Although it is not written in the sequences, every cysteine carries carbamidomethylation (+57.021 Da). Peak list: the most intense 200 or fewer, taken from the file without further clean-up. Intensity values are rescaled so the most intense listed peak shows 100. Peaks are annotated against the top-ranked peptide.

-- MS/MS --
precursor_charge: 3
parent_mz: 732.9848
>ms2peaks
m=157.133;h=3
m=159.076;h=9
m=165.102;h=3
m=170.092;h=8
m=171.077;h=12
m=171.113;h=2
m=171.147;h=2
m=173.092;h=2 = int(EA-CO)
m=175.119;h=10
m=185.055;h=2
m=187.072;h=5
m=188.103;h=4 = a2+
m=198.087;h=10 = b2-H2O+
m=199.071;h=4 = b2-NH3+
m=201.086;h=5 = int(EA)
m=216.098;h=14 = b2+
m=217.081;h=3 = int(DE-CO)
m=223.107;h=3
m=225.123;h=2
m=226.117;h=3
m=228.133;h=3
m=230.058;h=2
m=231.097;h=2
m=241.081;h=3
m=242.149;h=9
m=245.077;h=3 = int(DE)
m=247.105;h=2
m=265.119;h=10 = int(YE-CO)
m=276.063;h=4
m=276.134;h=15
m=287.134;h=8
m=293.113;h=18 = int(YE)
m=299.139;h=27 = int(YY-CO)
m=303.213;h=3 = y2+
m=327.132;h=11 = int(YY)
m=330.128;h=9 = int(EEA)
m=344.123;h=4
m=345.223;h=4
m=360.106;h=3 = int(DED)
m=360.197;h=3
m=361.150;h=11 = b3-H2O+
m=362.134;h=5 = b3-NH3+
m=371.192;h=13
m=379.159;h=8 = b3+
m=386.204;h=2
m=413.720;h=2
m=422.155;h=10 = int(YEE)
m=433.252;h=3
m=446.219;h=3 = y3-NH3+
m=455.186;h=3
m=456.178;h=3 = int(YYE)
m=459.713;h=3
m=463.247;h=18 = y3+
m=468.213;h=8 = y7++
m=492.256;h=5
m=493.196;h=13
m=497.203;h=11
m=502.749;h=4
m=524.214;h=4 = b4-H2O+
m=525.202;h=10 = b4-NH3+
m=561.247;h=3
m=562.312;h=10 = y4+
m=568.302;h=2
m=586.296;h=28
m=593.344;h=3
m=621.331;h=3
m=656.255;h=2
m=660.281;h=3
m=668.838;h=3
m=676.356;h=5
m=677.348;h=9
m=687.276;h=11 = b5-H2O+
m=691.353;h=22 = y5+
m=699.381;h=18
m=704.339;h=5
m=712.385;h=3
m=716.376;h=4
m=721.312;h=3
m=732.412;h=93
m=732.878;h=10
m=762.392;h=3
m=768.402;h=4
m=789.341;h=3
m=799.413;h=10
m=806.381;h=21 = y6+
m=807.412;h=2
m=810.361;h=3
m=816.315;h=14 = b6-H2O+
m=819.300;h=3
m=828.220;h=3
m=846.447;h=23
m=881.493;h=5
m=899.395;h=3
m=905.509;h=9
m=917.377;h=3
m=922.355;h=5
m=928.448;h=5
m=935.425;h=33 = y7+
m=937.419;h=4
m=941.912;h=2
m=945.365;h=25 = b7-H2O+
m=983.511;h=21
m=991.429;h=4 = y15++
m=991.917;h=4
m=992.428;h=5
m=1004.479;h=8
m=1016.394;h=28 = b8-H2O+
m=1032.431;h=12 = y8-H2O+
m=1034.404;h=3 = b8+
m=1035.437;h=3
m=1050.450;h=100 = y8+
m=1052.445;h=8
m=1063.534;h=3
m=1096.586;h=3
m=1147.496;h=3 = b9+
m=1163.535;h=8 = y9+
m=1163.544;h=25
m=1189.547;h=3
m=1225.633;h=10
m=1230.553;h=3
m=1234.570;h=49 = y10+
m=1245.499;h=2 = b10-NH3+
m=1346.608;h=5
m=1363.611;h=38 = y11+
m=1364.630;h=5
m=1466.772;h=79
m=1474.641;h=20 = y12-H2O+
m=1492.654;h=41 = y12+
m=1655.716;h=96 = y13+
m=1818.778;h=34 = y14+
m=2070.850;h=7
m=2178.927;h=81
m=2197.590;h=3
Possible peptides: {"QSYYYEEAIDEDEVCRK": 0.99}
Elemental formula: C94H137N23O36S
Calculated mass: 2195.9317 Da
Share of listed intensity explained: 51%
Cleavages seen: 14 of 16
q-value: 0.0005
Protein: NADH dehydrogenase [ubiquinone] 1 alpha subcomplex subunit 9, mitochondrial (NEMVEDRAFT_v1g246453, A7SNV3)
Observed mass: 2195.933 Da
Order not fixed by the main ion series: Q1-S2, R16-K17

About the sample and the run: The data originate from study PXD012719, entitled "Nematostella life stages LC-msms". Derived from Nematostella vectensis. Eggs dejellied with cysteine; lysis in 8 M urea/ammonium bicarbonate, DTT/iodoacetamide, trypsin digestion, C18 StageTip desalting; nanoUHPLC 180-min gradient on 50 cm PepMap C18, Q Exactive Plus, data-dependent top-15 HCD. The proteins were cleaved with trypsin. Processing: isotope clusters collapsed and converted to charge 1; other peaks left as measured.